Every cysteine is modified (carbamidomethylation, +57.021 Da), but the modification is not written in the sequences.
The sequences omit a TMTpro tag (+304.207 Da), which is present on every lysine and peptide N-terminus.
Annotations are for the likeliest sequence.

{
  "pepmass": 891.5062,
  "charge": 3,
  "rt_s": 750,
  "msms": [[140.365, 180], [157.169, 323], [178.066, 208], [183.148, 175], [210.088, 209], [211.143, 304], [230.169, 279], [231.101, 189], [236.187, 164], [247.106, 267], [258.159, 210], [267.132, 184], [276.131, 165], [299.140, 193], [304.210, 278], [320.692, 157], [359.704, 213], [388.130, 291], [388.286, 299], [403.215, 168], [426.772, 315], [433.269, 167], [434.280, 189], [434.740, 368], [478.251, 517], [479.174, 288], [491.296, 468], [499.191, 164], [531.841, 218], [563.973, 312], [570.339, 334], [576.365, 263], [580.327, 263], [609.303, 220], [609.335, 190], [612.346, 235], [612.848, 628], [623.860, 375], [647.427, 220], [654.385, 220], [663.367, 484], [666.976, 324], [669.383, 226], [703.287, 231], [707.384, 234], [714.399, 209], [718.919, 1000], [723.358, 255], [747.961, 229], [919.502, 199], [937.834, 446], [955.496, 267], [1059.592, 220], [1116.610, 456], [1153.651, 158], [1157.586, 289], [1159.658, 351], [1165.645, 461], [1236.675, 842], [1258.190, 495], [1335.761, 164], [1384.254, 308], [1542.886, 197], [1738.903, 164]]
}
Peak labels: 718.919 b7^2; 1236.675 y12; 612.848 b5^2; 478.251 y9^2; 491.296 b3^2; 1165.645 y11; 434.740 y8^2; 426.772 b2^2; 955.496 y9; 669.383 b6^2; 714.399 y6; 403.215 y3; 1335.761 y13
Sequence: KDEWGLVAPISPGPLTPMR
How sure: 99%
PTMs: only the fixed ones | Formula: C110[13C]14H200N26[15N]4O32S | Share of listed intensity explained: 30% | Bond coverage: 10 of 18 | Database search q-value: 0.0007 | From protein: Microtubule-associated protein 2 (MAP2, P11137) | Neutral mass: 2671.497 Da | Order not fixed by the main ion series: K1-D2, W4-G5, P9-I10, P12-G13, P14-T16, P17-R19

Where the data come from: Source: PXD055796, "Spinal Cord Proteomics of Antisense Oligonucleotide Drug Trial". Sample species: Homo sapiens. Conditions of this sample: run type: fraction series; material: spinal cord tissue; extract: high-pH reversed-phase peptide fraction; fraction: 24. Enzymatic digestion was performed using trypsin. Fragmentation was carried out by HCD, with Orbitrap Astral as the instrument.